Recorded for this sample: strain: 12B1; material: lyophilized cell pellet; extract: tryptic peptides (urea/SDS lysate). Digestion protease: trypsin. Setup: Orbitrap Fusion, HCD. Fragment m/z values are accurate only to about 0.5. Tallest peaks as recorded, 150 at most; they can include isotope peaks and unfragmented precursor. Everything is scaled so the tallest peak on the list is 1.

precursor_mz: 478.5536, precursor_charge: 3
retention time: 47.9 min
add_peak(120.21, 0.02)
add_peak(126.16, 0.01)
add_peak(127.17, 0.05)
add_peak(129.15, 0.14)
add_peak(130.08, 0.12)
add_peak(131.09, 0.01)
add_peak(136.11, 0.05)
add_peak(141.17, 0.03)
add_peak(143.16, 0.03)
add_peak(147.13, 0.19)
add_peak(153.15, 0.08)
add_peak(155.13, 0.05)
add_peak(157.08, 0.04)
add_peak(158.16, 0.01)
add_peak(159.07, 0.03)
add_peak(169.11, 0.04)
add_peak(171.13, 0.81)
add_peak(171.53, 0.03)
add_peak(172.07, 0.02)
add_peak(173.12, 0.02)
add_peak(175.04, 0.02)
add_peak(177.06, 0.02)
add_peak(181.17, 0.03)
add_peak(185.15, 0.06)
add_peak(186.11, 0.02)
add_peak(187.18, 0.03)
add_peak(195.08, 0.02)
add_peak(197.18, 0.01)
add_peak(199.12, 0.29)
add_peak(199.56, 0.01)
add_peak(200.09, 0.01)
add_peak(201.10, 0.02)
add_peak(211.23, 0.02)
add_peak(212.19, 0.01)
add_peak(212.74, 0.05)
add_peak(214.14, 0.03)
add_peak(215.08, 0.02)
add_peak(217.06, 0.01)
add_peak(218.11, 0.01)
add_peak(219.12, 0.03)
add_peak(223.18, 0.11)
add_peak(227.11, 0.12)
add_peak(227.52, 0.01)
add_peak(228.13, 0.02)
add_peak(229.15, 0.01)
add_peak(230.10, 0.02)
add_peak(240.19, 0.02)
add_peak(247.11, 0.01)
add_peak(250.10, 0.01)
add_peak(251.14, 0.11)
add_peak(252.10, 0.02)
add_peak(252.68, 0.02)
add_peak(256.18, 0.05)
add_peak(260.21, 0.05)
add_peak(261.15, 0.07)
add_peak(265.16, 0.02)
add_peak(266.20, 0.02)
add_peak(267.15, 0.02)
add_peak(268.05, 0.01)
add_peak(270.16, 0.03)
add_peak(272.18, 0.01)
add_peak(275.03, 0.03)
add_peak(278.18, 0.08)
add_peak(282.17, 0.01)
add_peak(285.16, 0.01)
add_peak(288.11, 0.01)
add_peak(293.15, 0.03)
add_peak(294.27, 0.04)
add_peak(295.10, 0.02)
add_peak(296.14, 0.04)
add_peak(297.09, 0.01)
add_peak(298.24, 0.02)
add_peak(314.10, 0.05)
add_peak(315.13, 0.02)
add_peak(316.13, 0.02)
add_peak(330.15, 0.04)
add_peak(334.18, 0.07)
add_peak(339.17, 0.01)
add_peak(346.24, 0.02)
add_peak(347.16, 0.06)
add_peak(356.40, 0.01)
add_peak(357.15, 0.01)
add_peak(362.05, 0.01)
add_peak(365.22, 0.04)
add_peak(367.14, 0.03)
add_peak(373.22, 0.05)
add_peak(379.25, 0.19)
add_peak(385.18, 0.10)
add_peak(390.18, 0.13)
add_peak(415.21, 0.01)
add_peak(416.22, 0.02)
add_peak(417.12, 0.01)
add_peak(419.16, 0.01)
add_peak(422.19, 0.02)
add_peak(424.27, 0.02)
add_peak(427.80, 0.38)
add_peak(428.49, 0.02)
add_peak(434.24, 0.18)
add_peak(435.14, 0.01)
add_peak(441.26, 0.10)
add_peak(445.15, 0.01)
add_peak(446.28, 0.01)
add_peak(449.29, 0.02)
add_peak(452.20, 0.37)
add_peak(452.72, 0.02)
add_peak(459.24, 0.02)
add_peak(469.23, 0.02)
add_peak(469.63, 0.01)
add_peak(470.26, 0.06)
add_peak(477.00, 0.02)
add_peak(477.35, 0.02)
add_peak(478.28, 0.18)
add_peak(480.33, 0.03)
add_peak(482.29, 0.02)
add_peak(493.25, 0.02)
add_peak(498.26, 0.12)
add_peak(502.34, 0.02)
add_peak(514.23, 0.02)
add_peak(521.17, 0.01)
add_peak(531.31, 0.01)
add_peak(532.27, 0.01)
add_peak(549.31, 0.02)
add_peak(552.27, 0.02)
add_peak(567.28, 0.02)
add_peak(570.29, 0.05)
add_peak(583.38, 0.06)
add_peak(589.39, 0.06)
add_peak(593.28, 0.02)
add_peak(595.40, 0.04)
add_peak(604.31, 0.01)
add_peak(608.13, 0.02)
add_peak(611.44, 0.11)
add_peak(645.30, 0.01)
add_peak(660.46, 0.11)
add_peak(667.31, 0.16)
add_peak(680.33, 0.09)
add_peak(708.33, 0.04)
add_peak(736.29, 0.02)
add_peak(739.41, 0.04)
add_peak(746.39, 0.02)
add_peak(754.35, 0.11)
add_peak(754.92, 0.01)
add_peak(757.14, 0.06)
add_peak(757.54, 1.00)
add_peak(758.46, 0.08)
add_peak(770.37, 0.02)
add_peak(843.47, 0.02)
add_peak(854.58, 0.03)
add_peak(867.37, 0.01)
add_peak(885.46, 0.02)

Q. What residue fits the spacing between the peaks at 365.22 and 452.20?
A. The separation is 86.98, consistent with serine (S) at residue mass 87.03.

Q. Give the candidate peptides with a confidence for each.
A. HINSPMSPEYMK, high

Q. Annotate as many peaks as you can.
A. {"129.15": "y1-H2O", "136.11": "imm Y", "147.13": "y1", "223.18": "a2", "227.11": "b4²⁺", "251.14": "b2", "261.15": "y2-NH3", "278.18": "y2", "347.16": "b3-H2O", "365.22": "b3", "434.24": "b4-H2O or y7-H2O²⁺", "441.26": "y3", "452.20": "b4", "549.31": "b5", "552.27": "y4-H2O", "570.29": "y4", "667.31": "y5", "680.33": "b6", "754.35": "y6"}

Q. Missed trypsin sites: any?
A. No site was missed.

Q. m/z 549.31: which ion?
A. The peak at m/z 549.31 is b5: the first 5 residues (HINSP), charge 1+.

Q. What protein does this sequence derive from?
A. Glyceraldehyde-3-phosphate dehydrogenase (GapC-I, X2DAR9), residues 76 to 87; number of other genes with the same peptide: 1.

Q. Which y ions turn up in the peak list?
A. y1, y2, y3, y4, y5 and y6.